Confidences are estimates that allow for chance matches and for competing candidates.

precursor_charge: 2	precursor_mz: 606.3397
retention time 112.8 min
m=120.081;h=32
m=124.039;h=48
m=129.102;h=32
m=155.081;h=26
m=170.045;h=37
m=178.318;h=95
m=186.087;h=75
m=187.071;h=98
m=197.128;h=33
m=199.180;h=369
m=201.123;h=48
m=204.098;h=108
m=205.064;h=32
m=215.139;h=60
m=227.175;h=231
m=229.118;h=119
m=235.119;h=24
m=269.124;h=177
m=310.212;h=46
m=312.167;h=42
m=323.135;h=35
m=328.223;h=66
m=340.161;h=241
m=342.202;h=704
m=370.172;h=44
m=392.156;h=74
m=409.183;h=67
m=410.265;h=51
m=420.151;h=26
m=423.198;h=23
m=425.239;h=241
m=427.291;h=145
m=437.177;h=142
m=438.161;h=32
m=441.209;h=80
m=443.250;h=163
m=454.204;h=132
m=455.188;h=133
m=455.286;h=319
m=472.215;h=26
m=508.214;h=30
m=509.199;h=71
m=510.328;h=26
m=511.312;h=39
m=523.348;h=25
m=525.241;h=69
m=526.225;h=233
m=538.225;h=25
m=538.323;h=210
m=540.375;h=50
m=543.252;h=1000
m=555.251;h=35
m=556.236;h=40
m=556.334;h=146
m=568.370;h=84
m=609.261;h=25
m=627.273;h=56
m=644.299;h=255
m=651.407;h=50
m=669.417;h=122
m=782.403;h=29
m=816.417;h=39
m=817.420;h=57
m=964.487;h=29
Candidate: LIDLLTPGNANA
Probability: 45%
Lower-ranked matches: LLDLLTPGNANA (45%)
The sequence fits with Ile and with Leu.
Neutral mass: 1210.665 Da
Fragment assignments for the leading candidate: y6 543.252, b3 342.202, a2 199.180, b4 455.286, y7 644.299, internal PGNA 340.161, y6-NH3 526.225, b2 227.175, internal PGN 269.124, internal DLLT 443.250, a4 427.291, internal PGNAN 454.204, b6 669.417, internal ID 229.118, y2 204.098, y2-NH3 187.071, b5 568.370, y2-H2O 186.087, internal LLT 328.223, internal LT 215.139, y7-NH3 627.273, a5 540.375, b6-H2O 651.407, internal ID-CO 201.123, internal LLT-H2O 310.212, internal TPGN 370.172, internal LT-H2O 197.128, internal PG 155.081

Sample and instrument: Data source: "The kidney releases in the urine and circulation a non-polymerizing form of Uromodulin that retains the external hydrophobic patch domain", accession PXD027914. Recorded for this sample: organism: Homo sapiens; method: Orbitrap Fusion Lumos, trypsin digest, EThcD. Protease: trypsin. The experiment used HCD for fragmentation.